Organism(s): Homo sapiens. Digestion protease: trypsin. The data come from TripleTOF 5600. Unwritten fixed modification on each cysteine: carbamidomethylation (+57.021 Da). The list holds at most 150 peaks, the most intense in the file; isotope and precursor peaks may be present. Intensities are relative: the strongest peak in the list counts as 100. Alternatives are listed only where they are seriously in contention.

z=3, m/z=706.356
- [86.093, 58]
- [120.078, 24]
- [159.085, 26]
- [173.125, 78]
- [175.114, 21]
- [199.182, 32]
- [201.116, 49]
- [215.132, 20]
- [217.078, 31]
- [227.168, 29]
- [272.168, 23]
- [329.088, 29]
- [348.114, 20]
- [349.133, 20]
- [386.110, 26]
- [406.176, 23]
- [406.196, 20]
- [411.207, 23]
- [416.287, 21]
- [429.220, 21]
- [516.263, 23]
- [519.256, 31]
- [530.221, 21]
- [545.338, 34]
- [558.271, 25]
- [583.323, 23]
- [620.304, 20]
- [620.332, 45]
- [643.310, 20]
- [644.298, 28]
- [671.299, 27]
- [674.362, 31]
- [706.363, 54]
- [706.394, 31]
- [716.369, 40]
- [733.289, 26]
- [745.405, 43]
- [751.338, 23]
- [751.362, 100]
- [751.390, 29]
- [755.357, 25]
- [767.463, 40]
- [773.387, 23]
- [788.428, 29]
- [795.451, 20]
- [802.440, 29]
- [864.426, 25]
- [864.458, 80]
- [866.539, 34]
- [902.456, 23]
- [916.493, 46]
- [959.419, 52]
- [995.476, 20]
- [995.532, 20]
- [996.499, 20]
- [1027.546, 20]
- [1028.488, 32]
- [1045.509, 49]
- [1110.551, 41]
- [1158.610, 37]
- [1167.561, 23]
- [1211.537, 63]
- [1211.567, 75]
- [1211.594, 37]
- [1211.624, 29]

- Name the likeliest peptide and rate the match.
  LLDSESQWLENGAEEGIVK
Estimated confidence: firm, 99%

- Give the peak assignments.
  416.287 (y4), 545.338 (y5), 674.362 (y6), 745.405 (y7), 802.440 (y8), 916.493 (y9), 1045.509 (y10), 1158.610 (y11), 227.168 (b2), 429.220 (b4), 558.271 (b5), 773.387 (b7), 959.419 (b8), 1027.546 (y10-H2O), 1028.488 (y10-NH3), 411.207 (b4-H2O), 755.357 (b7-H2O), 86.093 (a1), 199.182 (a2)

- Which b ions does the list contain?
  b2, b4, b5, b7 and b8.

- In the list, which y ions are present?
  y4, y5, y6, y7, y8, y9, y10 and y11.

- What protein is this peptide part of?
  Palmitoyltransferase ZDHHC20 (ZDHHC20, Q5W0Z9), residues 334 to 352.